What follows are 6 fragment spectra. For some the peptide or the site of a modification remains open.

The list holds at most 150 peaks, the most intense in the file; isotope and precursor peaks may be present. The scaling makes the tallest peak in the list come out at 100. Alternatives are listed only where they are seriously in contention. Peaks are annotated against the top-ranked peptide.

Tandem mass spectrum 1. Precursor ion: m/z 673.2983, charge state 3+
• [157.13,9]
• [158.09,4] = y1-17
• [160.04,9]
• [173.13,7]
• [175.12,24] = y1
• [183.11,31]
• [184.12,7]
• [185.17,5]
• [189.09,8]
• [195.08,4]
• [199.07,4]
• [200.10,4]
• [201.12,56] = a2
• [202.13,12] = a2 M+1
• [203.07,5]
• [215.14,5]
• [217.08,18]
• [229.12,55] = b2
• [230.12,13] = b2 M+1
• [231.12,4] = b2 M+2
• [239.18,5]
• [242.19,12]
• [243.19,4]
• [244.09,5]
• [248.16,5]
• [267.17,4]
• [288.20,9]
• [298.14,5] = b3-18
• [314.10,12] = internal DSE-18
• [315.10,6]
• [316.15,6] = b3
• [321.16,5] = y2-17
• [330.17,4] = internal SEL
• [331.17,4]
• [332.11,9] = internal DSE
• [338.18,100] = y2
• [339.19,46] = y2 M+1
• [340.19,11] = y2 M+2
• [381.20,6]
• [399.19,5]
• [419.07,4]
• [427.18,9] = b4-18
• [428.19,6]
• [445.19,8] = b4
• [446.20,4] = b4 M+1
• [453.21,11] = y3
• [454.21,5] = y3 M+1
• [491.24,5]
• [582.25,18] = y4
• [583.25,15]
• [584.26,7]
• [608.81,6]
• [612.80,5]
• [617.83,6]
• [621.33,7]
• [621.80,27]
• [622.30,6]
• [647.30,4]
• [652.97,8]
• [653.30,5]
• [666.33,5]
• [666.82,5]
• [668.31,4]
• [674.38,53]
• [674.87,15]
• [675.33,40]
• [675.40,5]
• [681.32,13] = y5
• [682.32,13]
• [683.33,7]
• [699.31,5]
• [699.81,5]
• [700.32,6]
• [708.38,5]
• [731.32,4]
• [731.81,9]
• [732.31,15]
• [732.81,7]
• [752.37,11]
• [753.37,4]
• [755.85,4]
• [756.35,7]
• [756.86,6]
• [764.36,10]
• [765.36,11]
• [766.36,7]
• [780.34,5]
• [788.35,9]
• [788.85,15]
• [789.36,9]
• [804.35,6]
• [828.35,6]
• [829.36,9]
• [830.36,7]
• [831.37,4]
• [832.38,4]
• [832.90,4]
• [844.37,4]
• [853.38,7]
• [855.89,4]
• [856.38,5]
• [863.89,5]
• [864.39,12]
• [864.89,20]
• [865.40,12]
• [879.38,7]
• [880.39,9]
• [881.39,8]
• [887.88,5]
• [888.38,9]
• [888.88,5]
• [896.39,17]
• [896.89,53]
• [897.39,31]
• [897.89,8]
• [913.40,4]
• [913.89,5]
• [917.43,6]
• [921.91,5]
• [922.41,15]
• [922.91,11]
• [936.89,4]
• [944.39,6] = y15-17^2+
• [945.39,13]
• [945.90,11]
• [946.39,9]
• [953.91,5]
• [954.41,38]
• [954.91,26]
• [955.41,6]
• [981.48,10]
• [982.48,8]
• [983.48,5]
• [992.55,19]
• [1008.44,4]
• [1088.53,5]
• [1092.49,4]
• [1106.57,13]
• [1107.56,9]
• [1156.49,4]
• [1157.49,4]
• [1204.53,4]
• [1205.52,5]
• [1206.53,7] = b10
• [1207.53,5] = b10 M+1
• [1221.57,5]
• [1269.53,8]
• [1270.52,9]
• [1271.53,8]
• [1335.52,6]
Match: LDSELKNM(+31.99)QDMVEDYR
Probability correct: 0.80
Could also be: LDSELKNMQDM(+31.99)VEDYR, 0.10
Localization is not certain.
Species: Homo sapiens

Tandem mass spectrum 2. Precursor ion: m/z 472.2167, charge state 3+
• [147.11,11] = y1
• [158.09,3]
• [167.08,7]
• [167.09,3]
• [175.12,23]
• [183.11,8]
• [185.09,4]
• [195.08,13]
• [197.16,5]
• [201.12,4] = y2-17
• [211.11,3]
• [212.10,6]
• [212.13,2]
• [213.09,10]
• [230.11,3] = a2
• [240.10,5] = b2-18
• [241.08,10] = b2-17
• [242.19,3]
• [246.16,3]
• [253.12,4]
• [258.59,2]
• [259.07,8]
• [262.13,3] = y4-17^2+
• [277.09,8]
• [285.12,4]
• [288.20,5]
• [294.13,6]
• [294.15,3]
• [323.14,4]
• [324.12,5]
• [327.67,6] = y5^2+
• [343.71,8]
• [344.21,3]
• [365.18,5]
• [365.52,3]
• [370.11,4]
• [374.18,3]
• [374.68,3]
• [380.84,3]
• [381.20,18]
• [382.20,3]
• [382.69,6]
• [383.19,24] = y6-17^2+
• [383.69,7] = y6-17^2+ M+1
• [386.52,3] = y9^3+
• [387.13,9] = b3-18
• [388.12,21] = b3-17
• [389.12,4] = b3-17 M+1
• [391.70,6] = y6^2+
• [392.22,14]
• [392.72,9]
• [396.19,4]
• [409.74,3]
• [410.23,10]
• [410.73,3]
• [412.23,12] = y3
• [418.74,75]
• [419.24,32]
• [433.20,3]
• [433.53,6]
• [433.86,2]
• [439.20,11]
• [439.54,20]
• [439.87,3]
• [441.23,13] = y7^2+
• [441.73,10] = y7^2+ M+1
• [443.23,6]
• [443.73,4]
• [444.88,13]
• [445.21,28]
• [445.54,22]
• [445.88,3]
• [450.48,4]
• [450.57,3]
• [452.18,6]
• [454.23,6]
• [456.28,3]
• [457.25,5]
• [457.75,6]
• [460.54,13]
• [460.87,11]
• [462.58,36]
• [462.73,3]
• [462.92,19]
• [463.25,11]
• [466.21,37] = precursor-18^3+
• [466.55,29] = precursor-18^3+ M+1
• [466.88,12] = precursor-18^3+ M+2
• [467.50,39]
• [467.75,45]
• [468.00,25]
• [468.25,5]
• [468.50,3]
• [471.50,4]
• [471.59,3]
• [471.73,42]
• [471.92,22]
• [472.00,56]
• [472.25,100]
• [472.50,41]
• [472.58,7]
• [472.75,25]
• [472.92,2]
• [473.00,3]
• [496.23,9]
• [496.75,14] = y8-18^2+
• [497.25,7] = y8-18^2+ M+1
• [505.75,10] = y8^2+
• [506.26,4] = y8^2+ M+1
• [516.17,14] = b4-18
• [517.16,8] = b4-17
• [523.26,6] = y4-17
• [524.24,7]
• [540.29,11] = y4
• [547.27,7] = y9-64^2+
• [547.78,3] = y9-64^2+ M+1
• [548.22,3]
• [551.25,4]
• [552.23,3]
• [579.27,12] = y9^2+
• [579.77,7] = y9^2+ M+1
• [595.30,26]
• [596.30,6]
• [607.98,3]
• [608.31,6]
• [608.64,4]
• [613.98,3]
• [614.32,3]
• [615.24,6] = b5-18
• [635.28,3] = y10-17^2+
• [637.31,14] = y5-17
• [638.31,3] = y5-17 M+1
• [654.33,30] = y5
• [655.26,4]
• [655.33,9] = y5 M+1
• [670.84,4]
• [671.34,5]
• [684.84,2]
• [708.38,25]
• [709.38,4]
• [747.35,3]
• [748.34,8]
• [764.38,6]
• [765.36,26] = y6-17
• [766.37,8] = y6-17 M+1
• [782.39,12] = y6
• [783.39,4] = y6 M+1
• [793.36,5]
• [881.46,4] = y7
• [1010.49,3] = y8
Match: QEM(+15.99)EVQNQH(+57.02)AK
Probability correct: 0.75
Could also be: none found

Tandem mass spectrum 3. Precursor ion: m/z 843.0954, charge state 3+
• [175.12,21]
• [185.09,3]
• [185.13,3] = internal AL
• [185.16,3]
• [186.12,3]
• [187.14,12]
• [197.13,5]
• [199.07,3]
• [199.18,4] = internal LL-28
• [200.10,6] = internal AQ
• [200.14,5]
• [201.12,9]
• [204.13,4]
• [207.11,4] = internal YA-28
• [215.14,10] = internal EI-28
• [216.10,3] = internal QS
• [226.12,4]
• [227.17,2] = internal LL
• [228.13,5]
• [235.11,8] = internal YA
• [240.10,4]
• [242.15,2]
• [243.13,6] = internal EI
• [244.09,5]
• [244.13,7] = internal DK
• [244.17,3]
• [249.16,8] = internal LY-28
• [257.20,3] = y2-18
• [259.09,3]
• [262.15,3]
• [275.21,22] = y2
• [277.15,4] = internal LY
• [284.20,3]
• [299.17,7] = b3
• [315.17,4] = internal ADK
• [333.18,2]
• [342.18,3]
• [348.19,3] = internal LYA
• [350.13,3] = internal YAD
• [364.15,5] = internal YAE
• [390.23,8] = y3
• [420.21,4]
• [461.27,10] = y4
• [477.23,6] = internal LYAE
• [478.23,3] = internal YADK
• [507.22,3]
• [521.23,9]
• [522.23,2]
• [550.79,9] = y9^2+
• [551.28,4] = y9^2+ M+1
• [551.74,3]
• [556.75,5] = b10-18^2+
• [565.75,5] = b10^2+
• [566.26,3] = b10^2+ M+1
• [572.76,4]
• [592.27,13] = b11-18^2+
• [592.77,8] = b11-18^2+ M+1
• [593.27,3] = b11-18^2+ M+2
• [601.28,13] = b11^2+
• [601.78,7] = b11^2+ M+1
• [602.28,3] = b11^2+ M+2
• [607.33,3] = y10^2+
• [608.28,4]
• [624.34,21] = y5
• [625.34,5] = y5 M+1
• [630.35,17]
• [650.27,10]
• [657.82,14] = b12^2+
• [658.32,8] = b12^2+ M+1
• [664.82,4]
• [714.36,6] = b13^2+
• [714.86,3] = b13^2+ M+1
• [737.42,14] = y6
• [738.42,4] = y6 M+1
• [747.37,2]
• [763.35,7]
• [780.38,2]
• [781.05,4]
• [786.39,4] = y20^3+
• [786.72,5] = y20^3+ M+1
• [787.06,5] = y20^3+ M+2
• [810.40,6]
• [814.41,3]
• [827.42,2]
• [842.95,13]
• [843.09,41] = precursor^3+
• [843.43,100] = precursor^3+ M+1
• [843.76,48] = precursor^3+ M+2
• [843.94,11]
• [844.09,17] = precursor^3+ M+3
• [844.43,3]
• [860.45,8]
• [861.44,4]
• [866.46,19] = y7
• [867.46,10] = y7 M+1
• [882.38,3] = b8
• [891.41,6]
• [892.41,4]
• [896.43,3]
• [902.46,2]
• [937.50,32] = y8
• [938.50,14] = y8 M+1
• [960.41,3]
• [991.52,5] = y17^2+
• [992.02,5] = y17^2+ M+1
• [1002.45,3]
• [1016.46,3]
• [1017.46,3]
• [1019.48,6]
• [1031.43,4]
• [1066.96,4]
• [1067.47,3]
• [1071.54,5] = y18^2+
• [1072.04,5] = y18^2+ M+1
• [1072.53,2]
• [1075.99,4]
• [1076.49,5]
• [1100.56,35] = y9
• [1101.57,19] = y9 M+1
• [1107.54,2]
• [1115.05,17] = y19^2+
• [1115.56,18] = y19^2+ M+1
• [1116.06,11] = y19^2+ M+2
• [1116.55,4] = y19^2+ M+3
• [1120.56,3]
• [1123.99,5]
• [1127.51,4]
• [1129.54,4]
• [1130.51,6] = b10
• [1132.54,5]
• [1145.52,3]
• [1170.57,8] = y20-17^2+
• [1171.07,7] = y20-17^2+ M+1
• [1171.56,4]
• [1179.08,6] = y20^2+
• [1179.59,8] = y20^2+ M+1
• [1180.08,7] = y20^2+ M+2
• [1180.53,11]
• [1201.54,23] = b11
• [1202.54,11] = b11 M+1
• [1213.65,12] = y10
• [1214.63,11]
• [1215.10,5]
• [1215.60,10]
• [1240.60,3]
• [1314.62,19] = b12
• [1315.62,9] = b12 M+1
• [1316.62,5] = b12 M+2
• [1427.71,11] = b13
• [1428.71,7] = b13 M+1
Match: VAQSC(+57.02)AAH(+57.02)FTALLYAEIYADKK
Probability correct: 0.70
Could also be: none found

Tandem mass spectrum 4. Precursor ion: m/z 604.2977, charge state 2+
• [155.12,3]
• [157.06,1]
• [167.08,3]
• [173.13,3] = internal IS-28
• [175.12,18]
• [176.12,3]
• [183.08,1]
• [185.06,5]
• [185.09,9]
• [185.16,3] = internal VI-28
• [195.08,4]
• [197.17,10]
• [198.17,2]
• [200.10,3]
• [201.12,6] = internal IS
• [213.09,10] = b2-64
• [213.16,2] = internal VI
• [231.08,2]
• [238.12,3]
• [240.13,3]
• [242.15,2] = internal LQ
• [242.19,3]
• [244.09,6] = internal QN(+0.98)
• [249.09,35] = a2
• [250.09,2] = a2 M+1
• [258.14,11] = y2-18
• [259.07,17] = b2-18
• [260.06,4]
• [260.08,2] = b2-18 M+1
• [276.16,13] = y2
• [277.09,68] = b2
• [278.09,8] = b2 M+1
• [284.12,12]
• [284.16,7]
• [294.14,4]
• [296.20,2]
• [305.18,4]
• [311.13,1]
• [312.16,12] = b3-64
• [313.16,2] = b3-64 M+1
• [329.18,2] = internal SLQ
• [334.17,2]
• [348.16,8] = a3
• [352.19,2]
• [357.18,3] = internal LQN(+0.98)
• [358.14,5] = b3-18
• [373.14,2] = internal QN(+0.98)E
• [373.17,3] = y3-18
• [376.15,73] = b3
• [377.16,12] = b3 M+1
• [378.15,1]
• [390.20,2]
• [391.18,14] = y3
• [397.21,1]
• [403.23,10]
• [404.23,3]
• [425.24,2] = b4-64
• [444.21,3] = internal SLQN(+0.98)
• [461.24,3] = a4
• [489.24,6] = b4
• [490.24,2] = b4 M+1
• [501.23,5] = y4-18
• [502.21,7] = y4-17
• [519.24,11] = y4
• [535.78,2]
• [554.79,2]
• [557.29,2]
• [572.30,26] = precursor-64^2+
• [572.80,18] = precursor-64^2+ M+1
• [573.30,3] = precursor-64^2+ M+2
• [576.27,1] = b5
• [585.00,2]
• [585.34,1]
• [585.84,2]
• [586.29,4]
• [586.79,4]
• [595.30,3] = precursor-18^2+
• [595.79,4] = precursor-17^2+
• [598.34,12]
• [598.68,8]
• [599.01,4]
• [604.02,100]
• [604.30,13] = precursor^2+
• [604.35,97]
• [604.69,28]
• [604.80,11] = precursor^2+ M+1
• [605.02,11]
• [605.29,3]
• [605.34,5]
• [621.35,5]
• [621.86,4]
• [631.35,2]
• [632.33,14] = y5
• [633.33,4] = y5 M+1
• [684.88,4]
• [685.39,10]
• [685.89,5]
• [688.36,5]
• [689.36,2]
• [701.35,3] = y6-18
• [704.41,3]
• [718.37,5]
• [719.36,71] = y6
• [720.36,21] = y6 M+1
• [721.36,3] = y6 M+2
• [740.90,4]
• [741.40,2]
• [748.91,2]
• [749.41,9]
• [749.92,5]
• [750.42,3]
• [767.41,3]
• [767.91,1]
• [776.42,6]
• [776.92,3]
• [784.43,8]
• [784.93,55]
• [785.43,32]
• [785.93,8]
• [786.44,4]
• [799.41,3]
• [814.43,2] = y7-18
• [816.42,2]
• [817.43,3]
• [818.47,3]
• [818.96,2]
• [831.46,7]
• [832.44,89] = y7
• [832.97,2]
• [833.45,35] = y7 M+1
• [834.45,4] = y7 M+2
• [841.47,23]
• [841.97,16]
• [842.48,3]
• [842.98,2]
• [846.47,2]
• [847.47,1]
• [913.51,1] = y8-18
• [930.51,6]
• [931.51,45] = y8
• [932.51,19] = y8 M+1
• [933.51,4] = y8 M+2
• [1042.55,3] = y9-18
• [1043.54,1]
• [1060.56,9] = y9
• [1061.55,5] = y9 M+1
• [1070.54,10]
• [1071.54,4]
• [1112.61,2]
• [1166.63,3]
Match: M(+15.99)EVISLQN(+0.98)EK
Probability correct: 0.98
Could also be: none found
Bond coverage: 8 of 9; Species: Homo sapiens

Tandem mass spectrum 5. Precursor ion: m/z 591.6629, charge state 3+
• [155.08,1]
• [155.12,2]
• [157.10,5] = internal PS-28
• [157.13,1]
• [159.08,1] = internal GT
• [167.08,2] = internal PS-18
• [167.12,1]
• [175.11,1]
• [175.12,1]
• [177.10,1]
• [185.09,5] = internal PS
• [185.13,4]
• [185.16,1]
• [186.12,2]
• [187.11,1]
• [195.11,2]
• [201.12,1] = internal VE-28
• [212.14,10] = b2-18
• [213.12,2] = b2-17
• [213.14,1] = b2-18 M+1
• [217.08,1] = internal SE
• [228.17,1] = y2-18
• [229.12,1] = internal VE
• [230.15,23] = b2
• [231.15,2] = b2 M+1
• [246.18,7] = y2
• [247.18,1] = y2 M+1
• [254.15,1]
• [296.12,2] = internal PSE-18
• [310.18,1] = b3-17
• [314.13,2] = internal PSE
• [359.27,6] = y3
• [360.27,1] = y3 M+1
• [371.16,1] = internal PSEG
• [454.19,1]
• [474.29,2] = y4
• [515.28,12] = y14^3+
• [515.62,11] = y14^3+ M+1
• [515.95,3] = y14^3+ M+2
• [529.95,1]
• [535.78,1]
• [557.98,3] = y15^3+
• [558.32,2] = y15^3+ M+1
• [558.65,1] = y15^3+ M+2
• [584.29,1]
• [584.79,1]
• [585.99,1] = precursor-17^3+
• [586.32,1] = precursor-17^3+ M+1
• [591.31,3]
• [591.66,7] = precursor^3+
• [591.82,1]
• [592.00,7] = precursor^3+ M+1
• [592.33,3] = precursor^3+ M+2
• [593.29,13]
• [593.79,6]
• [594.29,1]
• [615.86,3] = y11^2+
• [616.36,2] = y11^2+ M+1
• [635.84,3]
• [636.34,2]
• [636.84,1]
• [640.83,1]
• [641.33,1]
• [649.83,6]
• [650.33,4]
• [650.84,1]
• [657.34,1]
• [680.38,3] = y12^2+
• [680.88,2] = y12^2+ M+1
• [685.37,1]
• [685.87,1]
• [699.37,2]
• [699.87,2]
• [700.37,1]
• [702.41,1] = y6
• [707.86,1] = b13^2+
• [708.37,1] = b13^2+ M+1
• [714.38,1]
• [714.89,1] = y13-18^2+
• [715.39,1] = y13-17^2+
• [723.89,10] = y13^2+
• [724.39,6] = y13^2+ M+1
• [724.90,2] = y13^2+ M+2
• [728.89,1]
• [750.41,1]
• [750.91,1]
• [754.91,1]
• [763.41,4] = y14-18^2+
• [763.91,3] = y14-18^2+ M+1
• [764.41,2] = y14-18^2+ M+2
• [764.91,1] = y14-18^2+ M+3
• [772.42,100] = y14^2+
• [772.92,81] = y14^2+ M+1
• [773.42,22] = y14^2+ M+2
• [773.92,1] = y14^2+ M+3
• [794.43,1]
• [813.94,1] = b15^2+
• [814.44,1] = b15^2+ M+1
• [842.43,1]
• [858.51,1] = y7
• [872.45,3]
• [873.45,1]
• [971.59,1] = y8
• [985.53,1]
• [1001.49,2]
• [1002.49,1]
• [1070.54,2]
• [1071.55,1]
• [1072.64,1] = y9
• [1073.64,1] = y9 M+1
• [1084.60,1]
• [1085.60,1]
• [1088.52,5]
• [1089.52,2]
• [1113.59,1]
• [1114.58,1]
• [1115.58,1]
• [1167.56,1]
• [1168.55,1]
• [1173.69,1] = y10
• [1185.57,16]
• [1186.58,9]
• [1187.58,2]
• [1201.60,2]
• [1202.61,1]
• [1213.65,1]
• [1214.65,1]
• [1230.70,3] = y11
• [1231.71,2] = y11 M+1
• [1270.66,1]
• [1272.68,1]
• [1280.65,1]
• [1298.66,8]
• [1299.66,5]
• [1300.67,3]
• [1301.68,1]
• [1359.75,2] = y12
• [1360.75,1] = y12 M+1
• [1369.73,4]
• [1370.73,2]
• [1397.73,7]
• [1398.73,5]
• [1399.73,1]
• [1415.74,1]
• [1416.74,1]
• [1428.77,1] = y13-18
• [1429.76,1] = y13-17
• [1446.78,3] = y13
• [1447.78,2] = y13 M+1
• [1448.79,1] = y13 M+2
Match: TKPSEGTTLRVEDLVK
Probability correct: 0.99
Could also be: none found
Bond coverage: 14 of 15; Species: Homo sapiens; Cleavage: one end was not made by the enzyme

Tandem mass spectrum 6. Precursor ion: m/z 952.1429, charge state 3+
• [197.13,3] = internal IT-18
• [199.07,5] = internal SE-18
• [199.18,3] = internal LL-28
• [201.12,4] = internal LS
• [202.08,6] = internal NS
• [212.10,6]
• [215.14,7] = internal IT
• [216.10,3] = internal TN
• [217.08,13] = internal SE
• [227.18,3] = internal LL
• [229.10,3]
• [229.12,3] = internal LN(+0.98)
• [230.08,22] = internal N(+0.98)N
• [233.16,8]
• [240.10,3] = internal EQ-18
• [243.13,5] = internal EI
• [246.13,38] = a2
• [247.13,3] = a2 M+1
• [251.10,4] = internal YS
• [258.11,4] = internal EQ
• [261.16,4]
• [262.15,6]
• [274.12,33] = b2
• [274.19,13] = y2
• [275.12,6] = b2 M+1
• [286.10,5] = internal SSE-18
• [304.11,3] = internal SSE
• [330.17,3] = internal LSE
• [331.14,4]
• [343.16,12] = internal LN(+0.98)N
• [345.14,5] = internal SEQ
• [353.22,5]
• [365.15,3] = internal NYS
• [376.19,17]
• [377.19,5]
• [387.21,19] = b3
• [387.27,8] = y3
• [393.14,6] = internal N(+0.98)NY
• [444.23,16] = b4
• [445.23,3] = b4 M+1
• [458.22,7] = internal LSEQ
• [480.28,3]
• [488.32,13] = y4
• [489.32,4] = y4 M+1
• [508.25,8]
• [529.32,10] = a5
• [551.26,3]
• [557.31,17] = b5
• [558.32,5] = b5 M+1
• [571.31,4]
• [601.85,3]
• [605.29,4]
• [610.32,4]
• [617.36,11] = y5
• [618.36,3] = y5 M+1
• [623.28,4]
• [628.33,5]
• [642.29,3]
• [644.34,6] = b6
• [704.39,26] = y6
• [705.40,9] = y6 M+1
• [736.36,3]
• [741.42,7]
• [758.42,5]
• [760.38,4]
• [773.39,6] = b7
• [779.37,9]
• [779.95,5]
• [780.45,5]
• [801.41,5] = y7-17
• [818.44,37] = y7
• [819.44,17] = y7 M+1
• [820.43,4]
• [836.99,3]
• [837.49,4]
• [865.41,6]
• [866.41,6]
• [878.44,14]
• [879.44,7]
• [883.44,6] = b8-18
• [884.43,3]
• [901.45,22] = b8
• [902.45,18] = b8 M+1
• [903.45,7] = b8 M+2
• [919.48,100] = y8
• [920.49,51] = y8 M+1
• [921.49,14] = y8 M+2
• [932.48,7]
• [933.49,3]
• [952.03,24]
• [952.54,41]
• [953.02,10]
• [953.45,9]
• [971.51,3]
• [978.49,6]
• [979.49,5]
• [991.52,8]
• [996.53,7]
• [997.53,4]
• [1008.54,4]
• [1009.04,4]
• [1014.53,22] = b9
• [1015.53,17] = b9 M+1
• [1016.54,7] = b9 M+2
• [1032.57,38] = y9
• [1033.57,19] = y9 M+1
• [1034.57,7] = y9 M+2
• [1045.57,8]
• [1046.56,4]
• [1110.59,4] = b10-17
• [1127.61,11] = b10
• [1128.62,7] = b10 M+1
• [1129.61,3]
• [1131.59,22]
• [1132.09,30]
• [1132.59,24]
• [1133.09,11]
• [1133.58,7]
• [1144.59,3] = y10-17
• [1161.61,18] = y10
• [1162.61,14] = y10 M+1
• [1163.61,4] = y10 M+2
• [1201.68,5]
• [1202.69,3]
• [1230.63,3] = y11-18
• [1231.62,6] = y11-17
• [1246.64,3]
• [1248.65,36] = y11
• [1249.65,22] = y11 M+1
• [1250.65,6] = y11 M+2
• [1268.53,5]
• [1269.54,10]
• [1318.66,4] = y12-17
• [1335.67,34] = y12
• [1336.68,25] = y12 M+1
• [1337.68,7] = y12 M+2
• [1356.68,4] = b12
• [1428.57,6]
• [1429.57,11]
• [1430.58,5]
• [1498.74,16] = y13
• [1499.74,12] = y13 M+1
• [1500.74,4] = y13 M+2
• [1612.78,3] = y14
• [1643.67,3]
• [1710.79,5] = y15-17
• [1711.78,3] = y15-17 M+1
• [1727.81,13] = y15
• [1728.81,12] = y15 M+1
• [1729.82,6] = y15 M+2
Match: C(+57.02)LLGLSEQLLN(+0.98)NYSSEITNSETLVR
Probability correct: 0.70
Could also be: C(+57.02)LLGLSEQLLNN(+0.98)YSSEITNSETLVR, 0.25
Localization is not certain.
Species: Homo sapiens

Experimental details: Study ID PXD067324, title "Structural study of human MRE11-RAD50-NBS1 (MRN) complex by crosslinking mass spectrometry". Biological source: Homo sapiens. Crosslinking mass spectrometry of purified recombinant human MRE11-RAD50-NBS1 (MRN) complex bound to DNA in the presence of ATM, to support cryo-EM structural models of DNA end sensing. One crosslinked gel sample was injected twice with two stepped collision energy settings. MRN (Expi293F) with 80 bp dsDNA, ATP and ATM crosslinked with BS3, SDS-PAGE, in-gel trypsin digestion, C18 StageTips; EASY-nLC 1200 55 cm C18 column, Orbitrap Exploris 480 DDA top10, stepped HCD; xiSEARCH crosslink search. Protein digestion was performed with trypsin. The experiment used Orbitrap Exploris 480 as its mass spectrometer. Peaks come from MaxQuant's processed lists, in which most multiply charged fragments are given as 1+.